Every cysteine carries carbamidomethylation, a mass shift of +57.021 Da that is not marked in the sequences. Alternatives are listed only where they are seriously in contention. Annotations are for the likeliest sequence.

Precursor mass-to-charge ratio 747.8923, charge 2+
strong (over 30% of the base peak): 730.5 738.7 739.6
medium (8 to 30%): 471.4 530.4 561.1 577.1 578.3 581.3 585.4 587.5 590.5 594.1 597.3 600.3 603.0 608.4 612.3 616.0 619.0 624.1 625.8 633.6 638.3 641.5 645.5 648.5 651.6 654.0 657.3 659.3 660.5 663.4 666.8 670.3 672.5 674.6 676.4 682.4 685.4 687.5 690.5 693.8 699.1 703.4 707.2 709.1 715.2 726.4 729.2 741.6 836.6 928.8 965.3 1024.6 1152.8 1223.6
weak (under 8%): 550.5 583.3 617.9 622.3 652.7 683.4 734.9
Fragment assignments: y4 at 471.4; y5 +E at 600.3; y7 +HV at 836.6; b5 at 530.4; b6 +E at 659.3; b9 +HVE at 1024.6; b11 +KA at 1223.6; y5-NH3 at 583.3; y6-NH3 at 682.4; p-H2O++ at 738.7; b6 M+1 at 660.5; y6-NH3 M+1 at 683.4
Peptide call: SAQSREHVEKAPR, probability 0.99
PTMs: none; Monoisotopic mass: 1493.7699 Da; Precursor mass error: +0.1 ppm; Intensity explained: 20%; Bond coverage: 5 of 12; From protein: Cytoplasmic 60S subunit biogenesis factor ZNF622 (ZNF622, A0A6J0SKP5); Location: 179-191; Organism: Pogona vitticeps

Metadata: organism=Pogona vitticeps. The study profiles transcriptome and proteome changes across the hibernation season in a reptile, the central bearded dragon. Brain, heart and skeletal muscle were taken from three male animals per time point; proteomics compared late hibernation with 2 months post-arousal using label-free quantification. Proteolytic enzyme: trypsin. MS used: Orbitrap Fusion Lumos. Expect fragment mass errors of up to 0.5 m/z.